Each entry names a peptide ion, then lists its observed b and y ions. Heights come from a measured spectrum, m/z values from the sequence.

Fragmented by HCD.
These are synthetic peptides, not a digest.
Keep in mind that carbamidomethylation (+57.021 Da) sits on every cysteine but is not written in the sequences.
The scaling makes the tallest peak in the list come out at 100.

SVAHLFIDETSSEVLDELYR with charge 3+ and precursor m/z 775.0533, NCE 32
175.119 = 15 (y1)
187.108 = 3 (b2)
338.182 = 22 (y2)
395.204 = 9 (b4)
442.237 = 3 (b8++)
451.266 = 13 (y3)
506.759 = 7 (b9++)
508.288 = 20 (b5)
557.282 = 11 (b10++)
562.285 = 5 (y9++)
580.309 = 36 (y4)
655.356 = 24 (b6)
695.336 = 74 (y5)
758.370 = 3 (b14++)
768.440 = 24 (b7)
808.420 = 100 (y6)
883.467 = 21 (b8)
907.488 = 56 (y7)
1012.510 = 24 (b9)
1036.531 = 25 (y8)
1113.557 = 11 (b10)
1123.563 = 23 (y9)
1200.589 = 5 (b11)
1210.595 = 18 (y10)
1311.643 = 4 (y11)
1416.664 = 13 (b13)

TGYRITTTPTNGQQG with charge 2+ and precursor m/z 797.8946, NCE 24
204.098 = 25 (y2)
332.156 = 7 (y3)
389.178 = 6 (y4)
503.221 = 6 (y5)
591.325 = 6 (b5)
692.373 = 10 (b6)
696.349 = 12 (b13++)
701.321 = 67 (y7)
760.379 = 21 (b14++)
793.420 = 12 (b7)
802.369 = 10 (y8)
894.468 = 100 (b8)
1092.568 = 11 (b10)
1206.611 = 20 (b11)
1263.633 = 10 (b12)
1391.691 = 26 (b13)

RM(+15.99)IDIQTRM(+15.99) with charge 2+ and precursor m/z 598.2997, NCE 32
166.053 = 28 (y1)
304.144 = 5 (b2)
417.228 = 9 (b3)
423.202 = 5 (y3)
515.777 = 45 (b8++)
532.255 = 91 (b4)
645.339 = 17 (b5)
664.345 = 100 (y5)
773.397 = 28 (b6)
779.372 = 12 (y6)
874.445 = 15 (b7)
892.456 = 13 (y7)
1039.491 = 6 (y8)

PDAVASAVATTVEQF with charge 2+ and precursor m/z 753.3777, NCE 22
166.086 = 57 (y1)
294.145 = 57 (y2)
383.193 = 31 (b4)
423.187 = 37 (y3)
454.230 = 28 (b5)
541.262 = 20 (b6)
612.299 = 46 (b7)
623.304 = 38 (y5)
711.367 = 100 (b8)
724.351 = 18 (y6)
782.404 = 34 (b9)
795.388 = 73 (y7)
883.452 = 52 (b10)
1212.611 = 30 (b13)

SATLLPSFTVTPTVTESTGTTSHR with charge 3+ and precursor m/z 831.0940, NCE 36
159.076 = 16 (b2)
175.119 = 13 (y1)
260.124 = 60 (b3)
312.178 = 5 (y2)
373.208 = 25 (b4)
399.210 = 8 (y3)
500.258 = 6 (y4)
588.286 = 2 (y11++)
601.305 = 3 (y5)
658.327 = 11 (y6)
687.336 = 6 (y13++)
737.860 = 2 (y14++)
759.374 = 9 (y7)
846.406 = 31 (y8)
975.449 = 13 (y9)
1076.497 = 31 (y10)
1175.565 = 9 (y11)
1276.613 = 8 (y12)
1373.666 = 100 (y13)
1474.713 = 36 (y14)
1573.782 = 10 (y15)
1674.829 = 4 (y16)
1821.898 = 2 (y17)

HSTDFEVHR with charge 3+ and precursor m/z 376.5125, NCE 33
175.119 = 100 (y1)
225.098 = 20 (b2)
312.178 = 39 (y2)
411.246 = 35 (y3)
441.173 = 43 (b4)
540.289 = 20 (y4)
588.241 = 9 (b5)
687.357 = 7 (y5)
717.284 = 6 (b6)
802.384 = 5 (y6)

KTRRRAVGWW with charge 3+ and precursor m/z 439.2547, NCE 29
205.097 = 100 (y1)
271.680 = 2 (b4++)
349.730 = 7 (b5++)
385.249 = 6 (b6++)
386.251 = 2 (b3)
391.176 = 5 (y2)
434.783 = 6 (b7++)
463.294 = 46 (b8++)
465.756 = 3 (y7++)
556.333 = 78 (b9++)
774.405 = 1 (y6)